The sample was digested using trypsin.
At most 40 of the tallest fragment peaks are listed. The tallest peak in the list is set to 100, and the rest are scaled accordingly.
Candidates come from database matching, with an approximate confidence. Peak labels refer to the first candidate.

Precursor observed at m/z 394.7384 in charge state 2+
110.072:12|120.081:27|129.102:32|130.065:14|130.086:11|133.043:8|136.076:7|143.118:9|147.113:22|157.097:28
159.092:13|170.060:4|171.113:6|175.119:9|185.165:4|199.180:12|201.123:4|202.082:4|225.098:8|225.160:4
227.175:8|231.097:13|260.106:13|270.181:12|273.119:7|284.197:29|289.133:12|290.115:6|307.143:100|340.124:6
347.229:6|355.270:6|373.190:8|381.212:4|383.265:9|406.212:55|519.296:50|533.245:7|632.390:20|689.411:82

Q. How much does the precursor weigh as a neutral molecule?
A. 787.462 Da; that is (m/z − 1.00728) times 2.

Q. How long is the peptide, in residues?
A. 7 residues long.

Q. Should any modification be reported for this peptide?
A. Yes. The peptide carries the following: carbamidomethylation on C6.

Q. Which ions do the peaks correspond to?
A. {"147.113": "y1 +K", "307.143": "y2 +C(+57.02)", "406.212": "y3 +V", "519.296": "y4 +L", "157.097": "b2 +VG", "270.181": "b3 +L", "383.265": "b4 +L", "130.086": "y1-NH3", "289.133": "y2-H2O", "290.115": "y2-NH3", "129.102": "a2", "355.270": "a4", "143.118": "internal-GL-CO", "171.113": "internal-GL", "199.180": "internal-LL-CO", "227.175": "internal-LL", "260.106": "internal-VC(+57.02)", "284.197": "internal-GLL", "373.190": "internal-LVC(+57.02)", "133.043": "Imm-C(cam)"}

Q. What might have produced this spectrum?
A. VGLLVC(+57.02)K
P(correct): 0.99
Runners-up: none in contention

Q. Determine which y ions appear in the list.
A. y1, y2, y3 and y4.

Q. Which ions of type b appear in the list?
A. b2, b3 and b4.